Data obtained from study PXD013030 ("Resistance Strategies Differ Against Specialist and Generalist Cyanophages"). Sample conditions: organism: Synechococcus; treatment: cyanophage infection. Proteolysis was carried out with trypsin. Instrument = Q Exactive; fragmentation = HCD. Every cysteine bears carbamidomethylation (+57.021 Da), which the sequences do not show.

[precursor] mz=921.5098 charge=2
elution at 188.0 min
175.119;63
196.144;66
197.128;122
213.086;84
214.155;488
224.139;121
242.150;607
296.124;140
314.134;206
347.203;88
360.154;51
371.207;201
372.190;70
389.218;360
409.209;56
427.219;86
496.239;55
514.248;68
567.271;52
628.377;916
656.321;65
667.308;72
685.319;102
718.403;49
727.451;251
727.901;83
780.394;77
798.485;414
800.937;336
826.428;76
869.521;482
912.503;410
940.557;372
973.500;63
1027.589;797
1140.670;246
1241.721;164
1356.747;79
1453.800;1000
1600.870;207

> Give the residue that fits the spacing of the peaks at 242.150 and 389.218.
The gap is 147.068, which matches phenylalanine (F), residue mass 147.068.

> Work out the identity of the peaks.
175.12 is y1 +R, 347.20 is y3 +TA, 628.38 is y6 +PAI, 727.45 is y7 +V, 798.49 is y8 +A, 869.52 is y9 +A, 940.56 is y10 +A, 1027.59 is y11 +S, 1140.67 is y12 +L, 1241.72 is y13 +T, 1356.75 is y14 +D, 1453.80 is y15 +P, 1600.87 is y16 +F, 800.94 is y16(2+), 242.15 is b2 +QI, 389.22 is b3 +F, 973.50 is b9, 718.40 is y15-H2O(2+), 224.14 is b2-H2O, 371.21 is b3-H2O, 372.19 is b3-NH3, 685.32 is b6-NH3, 214.16 is a2, 912.50 is precursor-H2O(2+), 197.13 is int VP, 213.09 is int PD, 296.12 is int PDT-H2O, 314.13 is int PDT, 360.15 is int FPD, 427.22 is int PDTL, 514.25 is int PDTLS

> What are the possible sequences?
* QIFPDTLSAAAVPAITAR | 99%

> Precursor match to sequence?
Calculated m/z: 921.5096; error: +0.2 ppm.

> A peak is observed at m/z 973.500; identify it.
The peak at m/z 973.500 is assigned to b9, which represents the first 9 residues (QIFPDTLSA), charge 1+.